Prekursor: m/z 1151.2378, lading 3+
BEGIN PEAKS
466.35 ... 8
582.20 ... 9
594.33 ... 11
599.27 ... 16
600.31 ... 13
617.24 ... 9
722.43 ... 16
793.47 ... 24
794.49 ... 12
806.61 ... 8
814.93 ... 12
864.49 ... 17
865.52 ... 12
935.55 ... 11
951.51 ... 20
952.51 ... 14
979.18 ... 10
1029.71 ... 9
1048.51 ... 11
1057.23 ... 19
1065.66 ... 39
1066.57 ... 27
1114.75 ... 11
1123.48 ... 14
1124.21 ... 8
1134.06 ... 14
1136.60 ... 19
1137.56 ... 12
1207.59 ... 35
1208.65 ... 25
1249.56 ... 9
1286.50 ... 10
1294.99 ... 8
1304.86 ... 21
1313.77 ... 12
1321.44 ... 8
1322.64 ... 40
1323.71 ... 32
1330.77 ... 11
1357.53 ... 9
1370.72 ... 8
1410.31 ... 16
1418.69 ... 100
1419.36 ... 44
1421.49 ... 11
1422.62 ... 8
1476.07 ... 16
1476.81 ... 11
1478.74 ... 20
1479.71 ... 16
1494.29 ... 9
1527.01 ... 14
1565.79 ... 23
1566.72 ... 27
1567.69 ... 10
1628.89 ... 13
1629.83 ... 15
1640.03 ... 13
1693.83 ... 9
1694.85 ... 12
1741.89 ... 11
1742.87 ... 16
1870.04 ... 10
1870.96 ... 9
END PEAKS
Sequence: QSGQTDPLQK[+304.2071]EELQSGVDAANSAAQQYQR 99%
Chemical formula: C137[13C]7H232N42[15N]2O54 | Error: -0.6 ppm | Bonds covered: 15 of 28 | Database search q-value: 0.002 | Protein's organism: Homo sapiens | Stretches of unproven order: Q1-T5, P7-Q9, K10-L13, G16-V17, A20-N21, Y27-R29
Peak assignments:
* 466.35 = y3
* 594.33 = y4
* 599.27 = b6-H2O
* 617.24 = b6
* 722.43 = y5
* 793.47 = y6
* 794.49 = y6 iso1
* 864.49 = y7
* 865.52 = y7 iso1
* 951.51 = y8
* 952.51 = y8 iso1
* 1048.51 = y9-NH3
* 1065.66 = b17^2 or y9
* 1123.48 = b18^2
* 1136.60 = y10
* 1137.56 = y10 iso1
* 1207.59 = y11
* 1208.65 = y11 iso1
* 1249.56 = y20^2
* 1294.99 = b22^2
* 1321.44 = b23-H2O^2
* 1322.64 = y12
* 1323.71 = y12 iso1
* 1370.72 = b10-NH3
* 1418.69 = y23^2
* 1476.07 = y24^2
* 1478.74 = y14
* 1479.71 = y14 iso1
* 1565.79 = y15
* 1628.89 = b12-NH3
* 1629.83 = b12-NH3 iso1
* 1693.83 = y16
* 1741.89 = b13-NH3
* 1870.04 = b14-NH3
* 1870.96 = b14-NH3 iso1

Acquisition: The sample under study is from Homo sapiens. Proteolytic enzyme: trypsin. Acquisition details: instrument Orbitrap Eclipse, fragmentation CID. Fragment m/z values are accurate only to about 0.5.